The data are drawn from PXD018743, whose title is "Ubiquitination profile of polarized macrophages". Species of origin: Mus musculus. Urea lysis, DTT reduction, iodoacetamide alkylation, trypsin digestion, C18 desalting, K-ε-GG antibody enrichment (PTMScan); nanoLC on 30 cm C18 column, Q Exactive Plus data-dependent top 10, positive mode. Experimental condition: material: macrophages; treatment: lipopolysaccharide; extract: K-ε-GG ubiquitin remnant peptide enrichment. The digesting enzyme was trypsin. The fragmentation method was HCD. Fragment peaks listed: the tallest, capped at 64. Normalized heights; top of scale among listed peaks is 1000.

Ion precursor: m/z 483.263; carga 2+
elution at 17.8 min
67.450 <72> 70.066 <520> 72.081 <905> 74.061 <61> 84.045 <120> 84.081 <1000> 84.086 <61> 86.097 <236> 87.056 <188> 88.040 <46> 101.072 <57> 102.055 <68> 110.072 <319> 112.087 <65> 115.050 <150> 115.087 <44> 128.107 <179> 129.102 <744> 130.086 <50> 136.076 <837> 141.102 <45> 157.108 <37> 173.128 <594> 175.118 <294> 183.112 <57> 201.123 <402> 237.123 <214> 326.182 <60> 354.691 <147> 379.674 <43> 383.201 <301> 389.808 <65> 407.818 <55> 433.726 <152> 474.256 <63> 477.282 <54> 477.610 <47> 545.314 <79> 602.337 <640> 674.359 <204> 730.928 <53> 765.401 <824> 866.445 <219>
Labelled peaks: y1 +R = 175.12 | y3 +QK(gg) = 545.31 | y4 +G = 602.34 | y5 +Y = 765.40 | y5^2 = 383.20 | y6 +T = 866.45 | y6^2 = 433.73 | b2 +VT = 201.12 | y1-18 = 157.11 | b2-18 = 183.11 | a2 = 173.13 | precursor-18^2 = 474.26 | imm. V = 72.08 | imm. T = 74.06 | imm. Q-17 = 84.05 | imm. Q = 101.07 | imm. R-17 = 112.09 | imm. Y = 136.08
Best match: VTYGQK(gg)R 0.98
Modifications: a diglycine remnant of ubiquitin on K6
Calculated mass: 964.5090 Da
Explained intensity: 55%
Bond coverage: 5 of 6
Protein match: ATP-dependent RNA helicase DDX1 (Ddx1, Q91VR5)
Taxon: Mus musculus
Precursor neutral mass: 964.511 Da
Stretches of unproven order: Q5-K6